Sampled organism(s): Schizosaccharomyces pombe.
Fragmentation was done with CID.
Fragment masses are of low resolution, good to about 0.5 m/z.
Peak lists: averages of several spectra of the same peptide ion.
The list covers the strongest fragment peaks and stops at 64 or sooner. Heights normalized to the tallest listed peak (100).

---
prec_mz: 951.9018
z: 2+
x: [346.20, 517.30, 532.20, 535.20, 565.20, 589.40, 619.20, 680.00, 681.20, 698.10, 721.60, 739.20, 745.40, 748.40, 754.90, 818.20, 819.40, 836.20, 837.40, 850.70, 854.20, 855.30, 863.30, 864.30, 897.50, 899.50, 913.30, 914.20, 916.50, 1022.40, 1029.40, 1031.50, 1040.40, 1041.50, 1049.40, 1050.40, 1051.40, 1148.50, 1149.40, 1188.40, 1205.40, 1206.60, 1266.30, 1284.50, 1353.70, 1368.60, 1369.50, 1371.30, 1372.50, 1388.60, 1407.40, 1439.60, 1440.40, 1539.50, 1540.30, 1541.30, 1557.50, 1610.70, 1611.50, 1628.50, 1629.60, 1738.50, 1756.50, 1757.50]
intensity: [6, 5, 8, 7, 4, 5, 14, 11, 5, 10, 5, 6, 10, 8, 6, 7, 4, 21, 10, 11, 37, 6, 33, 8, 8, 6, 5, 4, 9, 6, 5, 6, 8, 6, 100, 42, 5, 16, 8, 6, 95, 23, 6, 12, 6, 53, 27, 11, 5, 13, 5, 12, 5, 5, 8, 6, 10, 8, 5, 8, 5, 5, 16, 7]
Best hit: DSC[Carbamidomethyl]TAYGVWDESWAQK
P(correct): 99%
PTMs: carbamidomethylation on C3; Calculated monoisotopic mass: 1901.7890 Da; Intensity explained: 81%; Protein's organism: Schizosaccharomyces pombe; Residues whose order the peaks leave open: D1-S2, C3-T4
Fragment ions:
346.20 y3+
532.20 y4+
535.20 b5+
619.20 y5+
680.00 b6-H2O+
698.10 b6+
748.40 y6+
836.20 b8-H2O+
850.70 y14++
854.20 b8+
855.30 b8+ isotope
863.30 y7+
864.30 y7+ isotope
1022.40 b9-H2O+
1031.50 y8-H2O+
1040.40 b9+
1041.50 b9+ isotope
1049.40 y8+
1050.40 y8+ isotope
1148.50 y9+
1149.40 y9+ isotope
1188.40 y10-NH3+
1205.40 y10+
1206.60 y10+ isotope
1266.30 b11-H2O+
1284.50 b11+
1368.60 y11+
1369.50 y11+ isotope
1371.30 b12+
1372.50 b12+ isotope
1439.60 y12+
1440.40 y12+ isotope
1539.50 b13-H2O+
1557.50 b13+
1628.50 b14+
1629.60 b14+ isotope
1738.50 b15-H2O+
1756.50 b15+
1757.50 b15+ isotope